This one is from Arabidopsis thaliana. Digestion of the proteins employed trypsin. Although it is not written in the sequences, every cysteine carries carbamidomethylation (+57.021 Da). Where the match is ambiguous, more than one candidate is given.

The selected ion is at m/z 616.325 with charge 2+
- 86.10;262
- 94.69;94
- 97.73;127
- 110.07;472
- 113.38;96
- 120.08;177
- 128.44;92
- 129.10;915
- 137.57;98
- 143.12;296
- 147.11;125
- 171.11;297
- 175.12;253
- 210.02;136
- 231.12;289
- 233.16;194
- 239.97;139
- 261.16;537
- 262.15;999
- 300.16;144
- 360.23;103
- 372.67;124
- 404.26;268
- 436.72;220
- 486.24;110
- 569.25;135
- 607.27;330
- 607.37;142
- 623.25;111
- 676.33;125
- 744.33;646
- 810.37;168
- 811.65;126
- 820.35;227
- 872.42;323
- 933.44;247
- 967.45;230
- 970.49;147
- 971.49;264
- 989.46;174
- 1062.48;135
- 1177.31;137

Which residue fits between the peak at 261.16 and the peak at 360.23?
They sit 99.07 apart, and that matches valine (V) (residue mass 99.07).

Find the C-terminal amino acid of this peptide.
Arginine, i.e. R.

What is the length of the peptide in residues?
Residue count: 10.

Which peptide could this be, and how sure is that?
LFVKHETDSR
Probability correct: 99%

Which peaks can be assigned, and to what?
ion	m/z
y2	262.15
y6	744.33
b2	261.16
Imm-H	110.07
y5	607.27
y7	872.42
y8	971.49
Imm-L/I	86.10
y1	175.12
y7 2+	436.72
a2	233.16
Imm-F	120.08
b8	970.49
b5-H2O	607.37
y6 2+	372.67
y8 2+	486.24
b3	360.23

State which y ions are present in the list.
y1, y2, y5, y6, y7 and y8.

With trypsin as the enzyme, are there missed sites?
Total missed: 1 (after K4).

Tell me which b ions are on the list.
b2, b3 and b8.